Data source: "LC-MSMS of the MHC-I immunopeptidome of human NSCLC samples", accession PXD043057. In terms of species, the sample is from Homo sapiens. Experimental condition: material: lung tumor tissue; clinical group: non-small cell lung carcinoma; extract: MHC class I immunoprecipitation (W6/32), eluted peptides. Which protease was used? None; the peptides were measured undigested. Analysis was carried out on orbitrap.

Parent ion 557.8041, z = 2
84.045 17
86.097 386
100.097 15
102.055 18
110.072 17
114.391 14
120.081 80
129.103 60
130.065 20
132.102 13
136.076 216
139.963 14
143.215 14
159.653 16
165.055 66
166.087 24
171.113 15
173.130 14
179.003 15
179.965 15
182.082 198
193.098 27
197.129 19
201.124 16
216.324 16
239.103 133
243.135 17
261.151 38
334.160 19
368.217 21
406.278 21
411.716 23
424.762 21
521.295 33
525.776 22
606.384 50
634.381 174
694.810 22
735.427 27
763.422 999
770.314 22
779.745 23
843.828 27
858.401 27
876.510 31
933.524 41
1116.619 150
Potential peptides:
  HRNLIEIGY, probability 99%
Monoisotopic mass: 1113.5931 Da
Error: +0.5 ppm
Backbone bonds with an ion: 5 of 8
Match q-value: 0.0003
Protein match: General transcription factor IIH subunit 3 (GTF2H3, Q13889)
Order not shown by the fragments: H1-L4
Identified fragments: b6 (763.422) | immonium L/I (86.097) | immonium Y (136.076) | y1 (182.082) | b5 (634.381) | y2 (239.103) | a5 (606.384) | b8 (933.524) | b4^2 (261.151) | b4 (521.295) | b7 (876.510) | a6 (735.427) | immonium E (102.055) | internal IE (243.135) | immonium E-H2O (84.045) | immonium H (110.072) | internal IG (171.113)